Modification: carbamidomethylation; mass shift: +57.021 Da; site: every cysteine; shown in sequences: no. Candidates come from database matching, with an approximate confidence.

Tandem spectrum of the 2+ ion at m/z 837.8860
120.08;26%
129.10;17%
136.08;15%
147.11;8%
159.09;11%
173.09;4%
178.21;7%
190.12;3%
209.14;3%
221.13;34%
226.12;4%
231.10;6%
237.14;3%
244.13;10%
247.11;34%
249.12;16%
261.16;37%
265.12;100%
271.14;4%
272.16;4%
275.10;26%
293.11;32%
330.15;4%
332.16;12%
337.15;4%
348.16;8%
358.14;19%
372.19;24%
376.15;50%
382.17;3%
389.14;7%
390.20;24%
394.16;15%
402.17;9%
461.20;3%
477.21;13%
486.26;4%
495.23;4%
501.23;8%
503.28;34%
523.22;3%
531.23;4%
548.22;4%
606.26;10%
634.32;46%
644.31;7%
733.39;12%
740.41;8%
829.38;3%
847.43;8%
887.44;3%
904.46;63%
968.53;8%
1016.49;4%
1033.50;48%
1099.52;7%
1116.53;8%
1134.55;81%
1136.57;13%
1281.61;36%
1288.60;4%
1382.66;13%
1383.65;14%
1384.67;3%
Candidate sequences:
  EYTFTEGNVMLENK - 99%
Monoisotopic mass: 1673.7607 Da
Precursor mass error: -1.9 ppm
Matched intensity: 76%
Cleavages seen: 12 of 13
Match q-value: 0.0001
Organism: Trichoplusia ni
Neutral mass: 1673.757 Da
Order not shown by the fragments: E1-Y2
Fragment matches:
120.08;26% [F immonium]
129.10;17% [y1-H2O]
136.08;15% [Y immonium]
147.11;8% [y1]
159.09;11% [none]
173.09;4% [none]
178.21;7% [none]
190.12;3% [none]
209.14;3% [none]
221.13;34% [internal TF-CO]
226.12;4% [none]
231.10;6% [internal TE]
237.14;3% [none]
244.13;10% [y2-NH3]
247.11;34% [none]
249.12;16% [internal TF]
261.16;37% [y2]
265.12;100% [a2]
271.14;4% [internal GNV]
272.16;4% [none]
275.10;26% [b2-H2O]
293.11;32% [b2]
330.15;4% [none]
332.16;12% [none]
337.15;4% [none]
348.16;8% [none]
358.14;19% [none]
372.19;24% [y3-H2O]
376.15;50% [b3-H2O]
382.17;3% [none]
389.14;7% [none]
390.20;24% [y3]
394.16;15% [b3]
402.17;9% [none]
461.20;3% [none]
477.21;13% [none]
486.26;4% [y4-NH3]
495.23;4% [none]
501.23;8% [none]
503.28;34% [y4]
523.22;3% [b4-H2O]
531.23;4% [none]
548.22;4% [none]
606.26;10% [none]
634.32;46% [y5]
644.31;7% [none]
733.39;12% [y6]
740.41;8% [none]
829.38;3% [parent-NH3++]
847.43;8% [y7]
887.44;3% [y8-NH3]
904.46;63% [y8]
968.53;8% [none]
1016.49;4% [none]
1033.50;48% [y9]
1099.52;7% [none]
1116.53;8% [y10-H2O]
1134.55;81% [y10]
1136.57;13% [none]
1281.61;36% [y11]
1288.60;4% [none]
1382.66;13% [y12]
1383.65;14% [none]
1384.67;3% [none]

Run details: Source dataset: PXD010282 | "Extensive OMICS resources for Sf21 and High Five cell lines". The study covers Spodoptera frugiperda and Trichoplusia ni. Sample conditions: strain: High Five; material: cells; extract: tryptic peptides, high pH reversed-phase prefractionated; method: MaxQuant Andromeda peak list, HCD FTMS. Peptides were produced with trypsin as the protease. These are deconvoluted peaks, so an ion of higher charge, the precursor included, can appear at its 1+ m/z.